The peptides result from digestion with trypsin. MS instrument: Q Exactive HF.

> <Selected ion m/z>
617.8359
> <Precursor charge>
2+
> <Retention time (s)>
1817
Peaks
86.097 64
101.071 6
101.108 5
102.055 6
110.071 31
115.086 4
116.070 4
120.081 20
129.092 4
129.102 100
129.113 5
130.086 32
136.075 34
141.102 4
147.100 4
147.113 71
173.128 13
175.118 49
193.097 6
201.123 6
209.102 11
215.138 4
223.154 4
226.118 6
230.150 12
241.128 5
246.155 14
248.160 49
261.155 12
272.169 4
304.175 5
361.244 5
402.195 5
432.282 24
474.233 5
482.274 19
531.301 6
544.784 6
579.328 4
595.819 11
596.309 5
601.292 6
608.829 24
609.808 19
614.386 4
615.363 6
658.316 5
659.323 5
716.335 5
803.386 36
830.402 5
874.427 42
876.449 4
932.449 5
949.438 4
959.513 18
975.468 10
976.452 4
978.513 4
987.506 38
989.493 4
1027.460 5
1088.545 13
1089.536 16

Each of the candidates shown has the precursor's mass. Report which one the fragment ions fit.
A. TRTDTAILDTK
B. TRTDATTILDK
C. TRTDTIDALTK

C, i.e. TRTDTIDALTK. Tally of matched b and y ions: 6 for A, 4 for B and 11 for C.

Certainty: 99%
Annotated peaks: 129.102 (y1-H2O), 147.113 (y1), 86.097 (imm. L/I), 248.160 (y2), 874.427 (b8), 987.506 (b9), 803.386 (b7), 130.086 (y1-NH3), 432.282 (y4), 608.829 (precursor-H2O++), 959.513 (y9-H2O), 1088.545 (b10), 230.150 (y2-H2O), 544.784 (b10++), 361.244 (y3), 241.128 (b2-NH3), 402.195 (b7++), 474.233 (b4), 129.113 (imm. R), 101.108 (imm. K), 215.138 (internal TI)